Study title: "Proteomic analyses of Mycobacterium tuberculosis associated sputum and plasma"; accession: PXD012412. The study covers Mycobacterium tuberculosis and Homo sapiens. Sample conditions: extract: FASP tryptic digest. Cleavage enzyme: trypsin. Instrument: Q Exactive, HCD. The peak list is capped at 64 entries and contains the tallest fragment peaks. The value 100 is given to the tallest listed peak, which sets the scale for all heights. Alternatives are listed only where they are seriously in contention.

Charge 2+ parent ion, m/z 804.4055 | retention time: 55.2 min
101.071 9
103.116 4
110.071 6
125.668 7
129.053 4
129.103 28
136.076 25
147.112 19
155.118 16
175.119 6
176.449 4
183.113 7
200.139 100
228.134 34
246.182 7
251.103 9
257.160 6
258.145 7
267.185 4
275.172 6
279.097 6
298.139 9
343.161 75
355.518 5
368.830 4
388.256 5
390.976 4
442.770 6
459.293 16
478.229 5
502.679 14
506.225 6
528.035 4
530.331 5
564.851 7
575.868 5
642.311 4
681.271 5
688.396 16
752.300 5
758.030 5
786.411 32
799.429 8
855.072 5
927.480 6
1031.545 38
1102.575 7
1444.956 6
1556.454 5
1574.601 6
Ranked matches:
#1 (cam)-GLDYASQQGTAALQK 70%
Measured neutral mass: 1606.796 Da
Peak identities:
147.112 → y1 +K
275.172 → y2 +Q
388.256 → y3 +L
459.293 → y4 +A
530.331 → y5 +A
688.396 → y7 +GT
1031.545 → y10 +SQQ
1102.575 → y11 +A
228.134 → b2 +(cam)-GL
343.161 → b3 +D
506.225 → b4 +Y
129.103 → y1-18
257.160 → y2-18
258.145 → y2-17
799.429 → y8-17
927.480 → y9-17
200.139 → a2
478.229 → a4
251.103 → internal-DY-28
279.097 → internal-DY
101.071 → imm(Q)
136.076 → imm(Y)